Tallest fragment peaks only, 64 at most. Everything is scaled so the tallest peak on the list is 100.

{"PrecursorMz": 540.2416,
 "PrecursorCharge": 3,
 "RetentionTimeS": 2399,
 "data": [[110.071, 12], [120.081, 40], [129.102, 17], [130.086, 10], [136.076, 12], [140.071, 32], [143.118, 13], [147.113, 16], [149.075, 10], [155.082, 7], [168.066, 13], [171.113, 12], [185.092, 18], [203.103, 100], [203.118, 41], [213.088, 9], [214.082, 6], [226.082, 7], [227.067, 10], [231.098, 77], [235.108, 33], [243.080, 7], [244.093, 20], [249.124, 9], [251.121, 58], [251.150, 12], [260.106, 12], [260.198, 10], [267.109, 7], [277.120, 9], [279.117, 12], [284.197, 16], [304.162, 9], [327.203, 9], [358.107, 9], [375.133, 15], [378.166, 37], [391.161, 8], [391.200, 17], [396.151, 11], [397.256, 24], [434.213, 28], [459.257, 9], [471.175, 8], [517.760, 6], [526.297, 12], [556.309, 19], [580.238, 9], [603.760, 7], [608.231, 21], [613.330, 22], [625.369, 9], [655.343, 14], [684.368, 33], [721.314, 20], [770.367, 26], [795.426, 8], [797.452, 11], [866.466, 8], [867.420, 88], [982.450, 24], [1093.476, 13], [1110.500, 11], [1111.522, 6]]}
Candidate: TEFMQDPDEEHLK 99%
Share of listed intensity explained: 64%
Order taken from the database: T1-E2
Matched peaks:
110.071: Imm-H
120.081: Imm-F
129.102: y1-H2O
130.086: y1-NH3
147.113: y1
203.103: a2
213.088: b2-H2O
231.098: b2
244.093: internal-QD
249.124: internal-EF-CO
251.121: internal-FM-CO
251.150: internal-HL
260.106: internal-MQ
260.198: y2
267.109: internal-EH
277.120: internal-EF
279.117: internal-FM
375.133: internal-MQD
378.166: b3
396.151: internal-EEH
397.256: y3
434.213: y7^2+
471.175: internal-PDEE
526.297: y4
608.231: internal-PDEEH
655.343: y5
721.314: internal-PDEEHL
770.367: y6
867.420: y7
982.450: y8
1093.476: y9-NH3
1110.500: y9

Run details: Organism of origin: Homo sapiens. Experimental condition: clinical group: histologically normal; time: adult; material: colon; extract: basic reversed-phase peptide fractionation; method: basic reversed-phase fractionation, LTQ Orbitrap Elite; fraction: 15. How were the ions fragmented? By HCD.